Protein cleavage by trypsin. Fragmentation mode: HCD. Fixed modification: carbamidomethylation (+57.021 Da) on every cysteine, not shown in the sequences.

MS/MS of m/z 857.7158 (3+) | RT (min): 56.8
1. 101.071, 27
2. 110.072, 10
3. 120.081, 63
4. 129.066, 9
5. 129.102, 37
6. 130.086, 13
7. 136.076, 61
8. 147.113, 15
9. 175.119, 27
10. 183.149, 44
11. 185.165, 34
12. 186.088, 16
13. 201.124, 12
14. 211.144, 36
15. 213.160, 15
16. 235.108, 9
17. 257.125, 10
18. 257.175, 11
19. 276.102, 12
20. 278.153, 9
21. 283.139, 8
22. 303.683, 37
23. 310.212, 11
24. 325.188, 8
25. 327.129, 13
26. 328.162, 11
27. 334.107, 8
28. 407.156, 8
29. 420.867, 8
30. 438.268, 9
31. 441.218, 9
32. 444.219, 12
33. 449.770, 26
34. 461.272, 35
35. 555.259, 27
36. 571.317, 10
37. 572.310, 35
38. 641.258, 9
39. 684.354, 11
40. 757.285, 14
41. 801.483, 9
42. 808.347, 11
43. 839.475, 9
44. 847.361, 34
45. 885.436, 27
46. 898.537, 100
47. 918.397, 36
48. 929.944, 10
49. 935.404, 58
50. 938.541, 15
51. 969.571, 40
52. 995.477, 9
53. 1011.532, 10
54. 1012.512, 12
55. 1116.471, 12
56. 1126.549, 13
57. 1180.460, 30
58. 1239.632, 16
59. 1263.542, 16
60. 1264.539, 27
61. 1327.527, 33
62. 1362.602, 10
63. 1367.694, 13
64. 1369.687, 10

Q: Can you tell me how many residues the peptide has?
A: Number of residues: 22.

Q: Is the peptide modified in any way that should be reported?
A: Yes. On the peptide: oxidation on M5 and oxidation on M15.

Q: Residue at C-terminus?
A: Lysine, symbol K.

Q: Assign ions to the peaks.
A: 120.081 [immonium F]; 136.076 [immonium Y]; 935.404 [b9]; 129.102 [y1-H2O]; 918.397 [y7]; 572.310 [int PLVFD]; 847.361 [y6]; 1327.527 [y10]; 1180.460 [y9]; 555.259 [y4]; 101.071 [a2]; 1263.542 [y10-CH4SO]; 147.113 [y1]; 130.086 [y1-NH3]; 1116.471 [y9-CH4SO]; 310.212 [int PLV]; 328.162 [b4]; 1362.602 [y11-CH4SO]; 257.125 [b3]; 129.066 [b2]; 278.153 [y2]; 438.268 [int QPLV]; 441.218 [y3]; 334.107 [int DM[Oxidation]A]; 407.156 [int YEN]; 283.139 [int GQP]

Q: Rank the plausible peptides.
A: GAQAM[Oxidation]QFGQPLVFDM[Oxidation]AYENYMK, very strong

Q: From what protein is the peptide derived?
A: tRNA methyltransferase 10 homolog C (TRMT10C, Q7L0Y3, Homo sapiens), residues 195 to 216.

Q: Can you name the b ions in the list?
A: b2, b3, b4 and b9.

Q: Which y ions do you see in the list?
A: y1, y2, y3, y4, y6, y7, y9 and y10.

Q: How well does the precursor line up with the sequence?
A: The deviation from the calculated m/z of 857.7166 is -0.9 ppm.